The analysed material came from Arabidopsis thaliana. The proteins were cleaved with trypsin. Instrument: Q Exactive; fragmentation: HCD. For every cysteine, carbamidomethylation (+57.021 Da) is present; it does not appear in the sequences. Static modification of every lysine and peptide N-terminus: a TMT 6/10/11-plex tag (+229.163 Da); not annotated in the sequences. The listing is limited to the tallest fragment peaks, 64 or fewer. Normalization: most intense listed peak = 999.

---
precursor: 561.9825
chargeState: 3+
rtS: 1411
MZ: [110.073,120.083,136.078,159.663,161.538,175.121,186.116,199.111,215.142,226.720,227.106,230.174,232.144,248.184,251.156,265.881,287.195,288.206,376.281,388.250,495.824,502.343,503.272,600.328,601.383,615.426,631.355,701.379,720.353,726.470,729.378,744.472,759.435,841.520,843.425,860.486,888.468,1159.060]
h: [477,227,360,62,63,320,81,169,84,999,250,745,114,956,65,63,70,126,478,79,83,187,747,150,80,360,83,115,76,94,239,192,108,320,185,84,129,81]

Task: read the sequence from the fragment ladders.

Given a precursor m/z of 561.9825 and a charge of 3+, the neutral mass equals 1682.926 Da.

With water plus a proton (19.018) as the starting point, the y ladder from the C-terminus reads:
y1 175.121: +156.103 = R
y2 288.206: +113.085 = L/I
y4 502.343: +214.137 = a gap, perhaps L/I + T
y5 615.426: +113.083 = L/I
y6 744.472: +129.046 = E
y7 841.520: +97.048 = P
Subtracting the last y ion from MH+: 842.41 = an unassigned stretch

We read the b series from the N-terminus, starting from a proton (1.007):
b1 287.195: +286.188 = G with the terminal +229.16
b2 388.250: +101.055 = T
b3 503.272: +115.022 = D
b4 600.328: +97.056 = P
b5 729.378: +129.050 = E
b6 843.425: +114.047 = N

The steps fix GTDPENPEL[214.137]LR, where a mass stands for residues that they leave open. L is written for L/I.

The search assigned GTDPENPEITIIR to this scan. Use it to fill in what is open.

214.137 Da is TI, whose residues add up to 214.132.
Peptide mass: 1682.904 Da (calculated).

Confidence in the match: 0.99
Peak labels: y1 175.121; whole tag 230.174; b1 287.195; y2 288.206; b2 388.250; y4 502.343; b3 503.272; b4 600.328; y5 615.426; a5 701.379; y6-H2O 726.470; b5 729.378; y6 744.472; y7 841.520; b6 843.425